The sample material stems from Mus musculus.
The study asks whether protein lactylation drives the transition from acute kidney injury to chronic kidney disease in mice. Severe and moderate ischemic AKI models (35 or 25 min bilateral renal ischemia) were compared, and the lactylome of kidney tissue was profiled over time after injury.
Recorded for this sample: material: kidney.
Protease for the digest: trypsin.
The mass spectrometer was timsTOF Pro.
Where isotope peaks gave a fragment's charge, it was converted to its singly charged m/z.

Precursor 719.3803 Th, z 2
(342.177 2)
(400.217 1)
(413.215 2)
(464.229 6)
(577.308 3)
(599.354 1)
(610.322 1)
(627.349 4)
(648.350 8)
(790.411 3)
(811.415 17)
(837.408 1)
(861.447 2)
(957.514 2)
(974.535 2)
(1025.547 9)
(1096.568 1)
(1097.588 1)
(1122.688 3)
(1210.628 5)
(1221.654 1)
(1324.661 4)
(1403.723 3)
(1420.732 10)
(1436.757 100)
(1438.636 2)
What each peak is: 464.229 (y4); 577.308 (y5 +I); 648.350 (y6 +A); 811.415 (y7 +Y); 1025.547 (y8 +K[hydroxyisobutyryl]); 1210.628 (y10 +NA); 1324.661 (y11 +N); 342.177 (b3 +LNN); 413.215 (b4 +A); 627.349 (b5 +K[hydroxyisobutyryl]); 790.411 (b6 +Y); 861.447 (b7 +A); 974.535 (b8 +I); 610.322 (b5-NH3); 957.514 (b8-NH3); 599.354 (a5); 400.217 (internal NAK[hydroxyisobutyryl])
Call: LNNAK[hydroxyisobutyryl]YAISMAR - strong, 90%
Calculated monoisotopic mass: 1436.7446 Da; Precursor error: +1.0 ppm; Share of listed intensity explained: 37%; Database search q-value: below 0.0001; From protein: Plastin-2 (Lcp1, Q61233); Organism: Mus musculus; Precursor neutral mass: 1436.746 Da; Order not fixed by the main ion series: S9-R12